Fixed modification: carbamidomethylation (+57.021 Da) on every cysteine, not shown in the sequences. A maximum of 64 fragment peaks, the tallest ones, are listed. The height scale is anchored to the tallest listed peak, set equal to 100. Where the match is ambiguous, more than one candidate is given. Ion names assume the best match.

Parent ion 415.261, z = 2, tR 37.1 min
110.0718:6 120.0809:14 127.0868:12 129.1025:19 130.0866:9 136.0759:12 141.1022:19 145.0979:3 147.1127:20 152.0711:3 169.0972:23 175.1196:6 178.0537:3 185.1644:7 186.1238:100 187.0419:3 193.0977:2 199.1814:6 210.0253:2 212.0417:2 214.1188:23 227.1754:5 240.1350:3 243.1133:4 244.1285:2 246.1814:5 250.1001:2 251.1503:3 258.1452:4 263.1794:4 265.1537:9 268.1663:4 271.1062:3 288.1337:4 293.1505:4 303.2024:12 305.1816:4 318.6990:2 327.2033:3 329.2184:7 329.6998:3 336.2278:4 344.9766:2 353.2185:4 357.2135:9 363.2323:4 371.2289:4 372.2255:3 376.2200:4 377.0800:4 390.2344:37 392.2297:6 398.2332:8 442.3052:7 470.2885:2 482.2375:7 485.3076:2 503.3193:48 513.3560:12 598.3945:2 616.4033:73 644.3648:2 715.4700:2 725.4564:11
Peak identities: 147.1127 y1, 246.1814 y2, 303.2024 y3, 390.2344 y4, 503.3193 y5, 616.4033 y6, 715.4700 y7, 214.1188 b2, 327.2033 b3, 129.1025 y1-H2O, 130.0866 y1-NH3, 372.2255 y4-H2O, 485.3076 y5-H2O, 598.3945 y6-H2O, 186.1238 a2, 199.1814 int. IL-CO, 227.1754 int. IL, 240.1350 int. LSG-H2O, 244.1285 int. SGV, 258.1452 int. LSG, 357.2135 int. LSGV, 371.2289 int. ILSG
Top candidate: NVILSGVK (prob. 0.99)
Modifications: none
Formula: C37H68N10O11
Explained intensity: 61%
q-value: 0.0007
Residues the ladder does not order: none

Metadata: Enzymatic digestion was performed using trypsin. Run on Q Exactive, fragmented with HCD.